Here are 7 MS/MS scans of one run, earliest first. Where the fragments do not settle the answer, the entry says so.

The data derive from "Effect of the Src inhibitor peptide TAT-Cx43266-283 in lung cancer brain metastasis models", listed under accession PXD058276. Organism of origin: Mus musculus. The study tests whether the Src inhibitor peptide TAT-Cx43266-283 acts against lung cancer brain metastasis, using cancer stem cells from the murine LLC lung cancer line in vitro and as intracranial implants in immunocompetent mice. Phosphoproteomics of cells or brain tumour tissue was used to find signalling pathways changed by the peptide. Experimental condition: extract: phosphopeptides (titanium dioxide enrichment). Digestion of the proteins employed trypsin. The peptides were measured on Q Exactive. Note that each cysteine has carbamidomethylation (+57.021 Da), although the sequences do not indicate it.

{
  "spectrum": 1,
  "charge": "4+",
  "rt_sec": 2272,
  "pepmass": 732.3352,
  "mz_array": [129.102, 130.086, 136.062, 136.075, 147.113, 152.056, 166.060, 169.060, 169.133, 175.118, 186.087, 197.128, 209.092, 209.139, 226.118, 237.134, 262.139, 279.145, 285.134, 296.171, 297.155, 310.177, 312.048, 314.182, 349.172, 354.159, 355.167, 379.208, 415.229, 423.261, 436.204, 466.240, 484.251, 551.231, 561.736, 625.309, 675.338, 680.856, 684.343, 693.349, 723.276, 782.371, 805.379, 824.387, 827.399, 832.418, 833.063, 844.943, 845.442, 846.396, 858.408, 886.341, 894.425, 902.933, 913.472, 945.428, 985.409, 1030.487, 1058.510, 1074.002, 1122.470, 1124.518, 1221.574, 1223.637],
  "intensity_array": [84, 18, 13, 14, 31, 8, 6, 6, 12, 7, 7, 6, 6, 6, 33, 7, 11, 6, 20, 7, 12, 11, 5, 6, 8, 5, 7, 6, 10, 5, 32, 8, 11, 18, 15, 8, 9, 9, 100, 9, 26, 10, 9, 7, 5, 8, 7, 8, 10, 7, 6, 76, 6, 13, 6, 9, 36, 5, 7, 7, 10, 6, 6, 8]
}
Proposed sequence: ANKTS(ph)PTSGEGTRPGGIIHVYGDDSSDK
How sure: high, 95%
Elemental formula: C118H189N36O49P; Calculated mass: 2925.3142 Da
Annotated peaks: 129.102 -> y1-H2O, 130.086 -> y1-NH3, 136.075 -> immonium Y, 147.113 -> y1, 169.060 -> b2-NH3, 186.087 -> b2, 209.139 -> internal-HV-CO, 237.134 -> internal-HV, 262.139 -> y2, 296.171 -> b3-H2O, 297.155 -> b3-NH3, 314.182 -> b3, 349.172 -> y3, 415.229 -> b4, 436.204 -> y4, 484.251 -> b5-H3PO4, 551.231 -> y5, 561.736 -> y10++, 625.309 -> y18+++, 723.276 -> y7, 782.371 -> y23+++, 846.396 -> b17++, 886.341 -> y8, 894.425 -> b18-NH3++, 902.933 -> b18++, 985.409 -> y9, 1030.487 -> y20++, 1074.002 -> y21++, 1122.470 -> y10, 1124.518 -> y22++

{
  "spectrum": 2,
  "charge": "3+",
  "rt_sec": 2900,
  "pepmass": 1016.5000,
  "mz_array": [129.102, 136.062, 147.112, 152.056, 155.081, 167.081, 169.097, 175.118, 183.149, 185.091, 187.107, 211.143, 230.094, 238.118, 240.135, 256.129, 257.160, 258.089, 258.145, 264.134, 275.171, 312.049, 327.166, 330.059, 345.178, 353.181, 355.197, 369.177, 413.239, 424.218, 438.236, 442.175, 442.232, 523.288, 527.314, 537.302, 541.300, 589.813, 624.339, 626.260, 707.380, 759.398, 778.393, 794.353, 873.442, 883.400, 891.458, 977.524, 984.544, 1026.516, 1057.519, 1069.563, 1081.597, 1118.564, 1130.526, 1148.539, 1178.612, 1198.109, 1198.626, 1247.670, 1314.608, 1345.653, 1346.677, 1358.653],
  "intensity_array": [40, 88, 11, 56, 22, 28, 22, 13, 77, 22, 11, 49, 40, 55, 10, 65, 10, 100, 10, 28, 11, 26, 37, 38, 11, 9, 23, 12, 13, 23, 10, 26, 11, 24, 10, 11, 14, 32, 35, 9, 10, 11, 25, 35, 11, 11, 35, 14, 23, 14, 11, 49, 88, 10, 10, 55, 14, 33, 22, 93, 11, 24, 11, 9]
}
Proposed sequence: VSSAPIPCPSPSPAPSAVPS(ph)PPKNVAAEQK
How sure: high, 90%
Elemental formula: C130H212N35O45PS; Calculated mass: 3046.4835 Da; Taxon: Mus musculus
Annotated peaks: 129.102 -> y1-H2O, 147.112 -> y1, 169.097 -> b2-H2O, 187.107 -> b2, 256.129 -> b3-H2O, 257.160 -> y2-H2O, 258.145 -> y2-NH3, 275.171 -> y2, 327.166 -> b4-H2O, 345.178 -> b4, 353.181 -> internal-PSPA, 355.197 -> internal-PSAV, 369.177 -> internal-PSPS, 424.218 -> b5-H2O, 442.175 -> internal-PCPS, 442.232 -> b5, 523.288 -> internal-PAPSAV, 537.302 -> b6-H2O, 541.300 -> y10++, 624.339 -> y12-H3PO4++, 626.260 -> internal-PCPSPS, 759.398 -> y7, 977.524 -> y20-H3PO4++, 984.544 -> y9, 1026.516 -> y20++, 1069.563 -> y22-H3PO4++, 1081.597 -> y10, 1118.564 -> y22++, 1198.109 -> y24-H3PO4++, 1247.670 -> y12-H3PO4, 1345.653 -> y12

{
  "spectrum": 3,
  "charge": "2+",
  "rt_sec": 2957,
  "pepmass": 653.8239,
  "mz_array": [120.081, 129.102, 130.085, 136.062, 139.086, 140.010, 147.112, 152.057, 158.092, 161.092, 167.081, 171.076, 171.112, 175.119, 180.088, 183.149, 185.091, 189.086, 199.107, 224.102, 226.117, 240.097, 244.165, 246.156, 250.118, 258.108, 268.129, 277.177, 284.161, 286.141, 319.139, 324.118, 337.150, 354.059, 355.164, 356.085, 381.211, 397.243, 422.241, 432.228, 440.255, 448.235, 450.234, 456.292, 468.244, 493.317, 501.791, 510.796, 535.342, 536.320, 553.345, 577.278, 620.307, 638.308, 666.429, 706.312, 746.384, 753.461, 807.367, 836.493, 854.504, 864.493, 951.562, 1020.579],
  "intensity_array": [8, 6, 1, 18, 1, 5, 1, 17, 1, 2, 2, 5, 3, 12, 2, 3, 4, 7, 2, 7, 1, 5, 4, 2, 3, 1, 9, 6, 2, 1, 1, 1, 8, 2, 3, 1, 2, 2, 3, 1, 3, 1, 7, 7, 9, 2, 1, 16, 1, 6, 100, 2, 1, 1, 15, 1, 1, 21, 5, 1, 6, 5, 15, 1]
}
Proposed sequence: TSS(ph)PTSLPPLAR
How sure: very high, 99%
Elemental formula: C53H92N15O21P; Calculated mass: 1305.6330 Da; Taxon: Mus musculus
Annotated peaks: 158.092 -> y1-NH3, 161.092 -> a2, 171.076 -> b2-H2O, 171.112 -> internal-PT-CO, 175.119 -> y1, 189.086 -> b2, 199.107 -> internal-PT, 246.156 -> y2, 258.108 -> b3-H3PO4, 268.129 -> internal-PTS-H2O, 286.141 -> internal-PTS, 355.164 -> b4-H3PO4, 356.085 -> b3, 456.292 -> y4, 510.796 -> y10-H3PO4++, 536.320 -> y5-NH3, 553.345 -> y5, 666.429 -> y6, 753.461 -> y7, 836.493 -> y8-H2O, 854.504 -> y8, 951.562 -> y9, 1020.579 -> y10-H3PO4

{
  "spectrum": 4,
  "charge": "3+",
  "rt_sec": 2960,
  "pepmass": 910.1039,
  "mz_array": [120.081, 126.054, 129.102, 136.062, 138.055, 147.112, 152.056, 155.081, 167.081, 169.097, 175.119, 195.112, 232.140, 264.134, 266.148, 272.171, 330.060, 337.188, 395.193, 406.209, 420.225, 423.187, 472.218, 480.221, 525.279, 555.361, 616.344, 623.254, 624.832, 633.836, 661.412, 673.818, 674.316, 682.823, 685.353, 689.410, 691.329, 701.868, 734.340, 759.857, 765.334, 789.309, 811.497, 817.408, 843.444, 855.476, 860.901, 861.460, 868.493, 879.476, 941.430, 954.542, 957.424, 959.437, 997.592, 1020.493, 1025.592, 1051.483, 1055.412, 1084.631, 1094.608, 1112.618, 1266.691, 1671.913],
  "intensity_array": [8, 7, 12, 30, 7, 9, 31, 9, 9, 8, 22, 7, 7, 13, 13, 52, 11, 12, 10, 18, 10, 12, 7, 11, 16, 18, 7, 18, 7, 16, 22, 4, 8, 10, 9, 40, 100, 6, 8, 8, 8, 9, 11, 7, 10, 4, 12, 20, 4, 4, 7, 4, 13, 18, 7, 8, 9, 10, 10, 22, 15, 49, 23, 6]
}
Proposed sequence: RAPPGPLPPAASPGPPAAS(ph)PPAAPSS(ph)PR
How sure: high, 85%
Close rivals: RAPPGPLPPAASPGPPAAS(ph)PPAAPS(ph)SPR (very low, 5%)
Elemental formula: C115H184N34O39P2; Calculated mass: 2727.2935 Da; Taxon: Mus musculus
Annotated peaks for the first candidate: 175.119 -> y1, 266.148 -> internal-APP, 272.171 -> y2, 337.188 -> internal-PPAA, 420.225 -> internal-PGPPA, 423.187 -> y8-NH3++, 480.221 -> y9++, 525.279 -> y5-H3PO4, 623.254 -> y5, 661.412 -> a7, 682.823 -> y14-H3PO4++, 689.410 -> b7, 759.857 -> y16-H3PO4++, 765.334 -> y7, 861.460 -> y9-H3PO4, 941.430 -> y9-H2O, 954.542 -> b10, 959.437 -> y9, 997.592 -> a11, 1025.592 -> b11, 1084.631 -> a12, 1094.608 -> b12-H2O, 1112.618 -> b12, 1266.691 -> b14, 1671.913 -> b19-H3PO4

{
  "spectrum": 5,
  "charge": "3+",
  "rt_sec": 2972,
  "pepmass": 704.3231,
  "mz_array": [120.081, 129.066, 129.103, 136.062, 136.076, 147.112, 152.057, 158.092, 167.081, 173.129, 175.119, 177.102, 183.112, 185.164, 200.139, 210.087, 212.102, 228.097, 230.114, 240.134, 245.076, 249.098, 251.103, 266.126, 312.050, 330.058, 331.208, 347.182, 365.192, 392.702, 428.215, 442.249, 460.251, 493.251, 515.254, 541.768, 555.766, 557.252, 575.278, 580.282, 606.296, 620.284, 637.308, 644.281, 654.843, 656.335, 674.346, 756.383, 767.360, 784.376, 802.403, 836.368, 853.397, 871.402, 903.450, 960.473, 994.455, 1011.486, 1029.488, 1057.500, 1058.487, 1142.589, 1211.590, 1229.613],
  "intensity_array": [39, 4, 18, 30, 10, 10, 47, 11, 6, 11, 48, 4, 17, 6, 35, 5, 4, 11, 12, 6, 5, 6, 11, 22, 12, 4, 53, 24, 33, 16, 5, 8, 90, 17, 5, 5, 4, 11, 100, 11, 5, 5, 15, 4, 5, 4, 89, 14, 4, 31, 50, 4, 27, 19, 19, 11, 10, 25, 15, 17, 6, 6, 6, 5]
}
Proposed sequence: NLHQSGFSLS(ph)GTQVDEGVR
How sure: very high, 99%
Elemental formula: C85H136N27O34P; Calculated mass: 2109.9481 Da; Taxon: Mus musculus
Annotated peaks: 120.081 -> immonium F, 158.092 -> y1-NH3, 175.119 -> y1, 200.139 -> a2, 212.102 -> internal-TQ-H2O, 230.114 -> internal-TQ, 245.076 -> internal-DE, 266.126 -> internal-HQ, 331.208 -> y3, 347.182 -> b3-H2O, 365.192 -> b3, 392.702 -> y7-H2O++, 460.251 -> y4, 493.251 -> b4, 515.254 -> y10-H3PO4++, 555.766 -> b11-H3PO4++, 575.278 -> y5, 580.282 -> b5, 606.296 -> b12-H3PO4++, 637.308 -> b6, 656.335 -> y6-H2O, 674.346 -> y6, 756.383 -> a7, 784.376 -> b7, 802.403 -> y7, 853.397 -> b8-H2O, 871.402 -> b8, 903.450 -> y8, 960.473 -> y9, 1029.488 -> y10-H3PO4, 1142.589 -> y11-H3PO4, 1229.613 -> y12-H3PO4

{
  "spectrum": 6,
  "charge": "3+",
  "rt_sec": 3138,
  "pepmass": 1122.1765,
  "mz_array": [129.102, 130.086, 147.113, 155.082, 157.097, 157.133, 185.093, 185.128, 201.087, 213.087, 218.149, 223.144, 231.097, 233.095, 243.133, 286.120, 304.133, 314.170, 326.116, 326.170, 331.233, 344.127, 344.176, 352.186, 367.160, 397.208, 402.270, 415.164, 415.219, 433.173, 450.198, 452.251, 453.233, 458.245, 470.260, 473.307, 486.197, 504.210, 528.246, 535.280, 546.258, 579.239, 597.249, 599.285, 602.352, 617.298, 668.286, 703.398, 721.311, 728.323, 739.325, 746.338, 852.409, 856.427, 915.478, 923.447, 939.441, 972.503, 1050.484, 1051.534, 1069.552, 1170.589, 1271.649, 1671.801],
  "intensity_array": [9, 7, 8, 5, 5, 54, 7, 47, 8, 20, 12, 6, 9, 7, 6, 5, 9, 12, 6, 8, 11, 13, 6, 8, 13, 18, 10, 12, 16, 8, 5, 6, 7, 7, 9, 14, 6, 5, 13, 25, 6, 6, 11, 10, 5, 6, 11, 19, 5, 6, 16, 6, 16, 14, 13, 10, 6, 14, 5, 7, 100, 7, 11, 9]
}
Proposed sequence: ALETMAEQTTDVVHS(ph)PSTDTTPGPDTEAALAK
How sure: high, 90%
Elemental formula: C137H223N36O58PS; Calculated mass: 3363.5065 Da; Taxon: Mus musculus
Annotated peaks: 129.102 -> y1-H2O, 130.086 -> y1-NH3, 147.113 -> y1, 155.082 -> internal-PG, 157.097 -> internal-PS-CO, 157.133 -> a2, 185.093 -> internal-PS, 185.128 -> b2, 201.087 -> internal-AE, 213.087 -> internal-PD, 218.149 -> y2, 231.097 -> internal-ET, 233.095 -> internal-TM, 243.133 -> internal-LE, 286.120 -> internal-TMA-H2O, 304.133 -> internal-TMA, 314.170 -> b3, 331.233 -> y3, 367.160 -> internal-PGPD, 397.208 -> b4-H2O, 402.270 -> y4, 415.219 -> b4, 433.173 -> internal-ETMA, 458.245 -> y9++, 473.307 -> y5, 528.246 -> b5-H2O, 535.280 -> y11++, 546.258 -> b5, 597.249 -> internal-PGPDTE, 599.285 -> b6-H2O, 602.352 -> y6, 617.298 -> b6, 703.398 -> y7, 728.323 -> b7-H2O, 746.338 -> b7, 915.478 -> y9, 939.441 -> y19-H3PO4++, 972.503 -> y10, 1051.534 -> y11-H2O, 1069.552 -> y11, 1170.589 -> y12, 1271.649 -> y13, 1671.801 -> y17

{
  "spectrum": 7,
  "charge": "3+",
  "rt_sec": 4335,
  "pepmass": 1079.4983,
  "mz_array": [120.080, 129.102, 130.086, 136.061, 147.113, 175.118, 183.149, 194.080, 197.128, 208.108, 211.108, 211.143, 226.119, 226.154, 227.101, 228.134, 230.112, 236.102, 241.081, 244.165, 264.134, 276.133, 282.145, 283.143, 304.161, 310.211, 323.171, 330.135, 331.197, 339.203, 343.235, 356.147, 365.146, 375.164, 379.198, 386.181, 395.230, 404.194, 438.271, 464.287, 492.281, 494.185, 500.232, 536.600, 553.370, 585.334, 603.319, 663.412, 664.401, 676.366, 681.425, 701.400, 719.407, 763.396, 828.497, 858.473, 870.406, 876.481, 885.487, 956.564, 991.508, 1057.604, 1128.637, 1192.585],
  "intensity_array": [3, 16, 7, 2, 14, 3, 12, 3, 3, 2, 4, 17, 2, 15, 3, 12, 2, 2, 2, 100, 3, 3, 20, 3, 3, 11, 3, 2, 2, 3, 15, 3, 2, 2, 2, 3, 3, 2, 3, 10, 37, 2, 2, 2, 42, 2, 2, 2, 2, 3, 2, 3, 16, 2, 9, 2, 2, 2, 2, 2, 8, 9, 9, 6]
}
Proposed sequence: VQPPSPLPSSIDSNS(ph)S(ph)PEEATQFQPIVPK
How sure: very low, 20%
Close rivals: VQPPSPLPS(ph)SIDSNSS(ph)PEEATQFQPIVPK (very low, 15%); VQPPSPLPSS(ph)IDSNSS(ph)PEEATQFQPIVPK (very low, 15%); VQPPSPLPSSIDS(ph)NSS(ph)PEEATQFQPIVPK (very low, 15%)
Annotated peaks for the first candidate: 120.080 -> immonium F, 129.102 -> y1-H2O, 130.086 -> y1-NH3, 147.113 -> y1, 183.149 -> internal-PL-CO, 197.128 -> internal-VP, 211.108 -> b2-NH3, 211.143 -> internal-PL, 226.119 -> internal-QP, 226.154 -> y2-H2O, 227.101 -> internal-PE, 228.134 -> b2, 230.112 -> internal-TQ, 244.165 -> y2, 264.134 -> internal-PPS-H2O, 276.133 -> internal-QF, 282.145 -> internal-PPS, 310.211 -> internal-PIV, 323.171 -> internal-QPP, 339.203 -> internal-QPI, 343.235 -> y3, 356.147 -> internal-PEE, 379.198 -> internal-PPSP, 395.230 -> internal-PSPL, 404.194 -> internal-QFQ, 438.271 -> internal-QPIV, 492.281 -> internal-PPSPL, 500.232 -> internal-PSSID, 553.370 -> y5, 664.401 -> y6-NH3, 681.425 -> y6, 701.400 -> b7-H2O, 719.407 -> b7, 828.497 -> y7, 885.487 -> b9-H2O, 956.564 -> y8, 1057.604 -> y9, 1128.637 -> y10